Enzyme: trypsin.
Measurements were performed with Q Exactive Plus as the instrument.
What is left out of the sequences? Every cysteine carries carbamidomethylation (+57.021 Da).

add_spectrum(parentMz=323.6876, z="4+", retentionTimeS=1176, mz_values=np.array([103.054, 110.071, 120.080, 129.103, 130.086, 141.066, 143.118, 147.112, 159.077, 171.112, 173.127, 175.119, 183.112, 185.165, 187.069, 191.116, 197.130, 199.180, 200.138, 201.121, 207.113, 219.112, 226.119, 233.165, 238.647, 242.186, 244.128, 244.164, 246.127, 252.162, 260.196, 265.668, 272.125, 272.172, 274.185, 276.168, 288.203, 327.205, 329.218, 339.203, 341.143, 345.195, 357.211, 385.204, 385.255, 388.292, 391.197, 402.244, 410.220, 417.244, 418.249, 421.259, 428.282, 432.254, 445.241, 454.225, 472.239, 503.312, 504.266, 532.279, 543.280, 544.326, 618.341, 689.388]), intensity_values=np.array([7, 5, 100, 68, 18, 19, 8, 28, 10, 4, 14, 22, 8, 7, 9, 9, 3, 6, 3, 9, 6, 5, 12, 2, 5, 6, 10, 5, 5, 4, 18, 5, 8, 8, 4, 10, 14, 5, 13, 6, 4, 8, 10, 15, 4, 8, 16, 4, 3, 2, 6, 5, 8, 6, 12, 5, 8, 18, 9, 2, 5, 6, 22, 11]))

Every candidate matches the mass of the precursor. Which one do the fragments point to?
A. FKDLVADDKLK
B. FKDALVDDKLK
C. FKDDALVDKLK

Candidate A, FKDLVADDKLK.

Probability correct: 99%
Ion assignments: 120.080: immonium F; 129.103: y(1)-H2O; 147.112: y(1); 618.341: y(5); 260.196: y(2); 503.312: y(4); 130.086: y(1)-NH3; 391.197: b(3); 689.388: y(6); 357.211: internal KDL; 244.128: b(4)-NH3++; 276.168: b(2); 345.195: y(6)++; 472.239: internal DDKL; 388.292: y(3); 242.186: y(2)-H2O; 252.162: y(4)++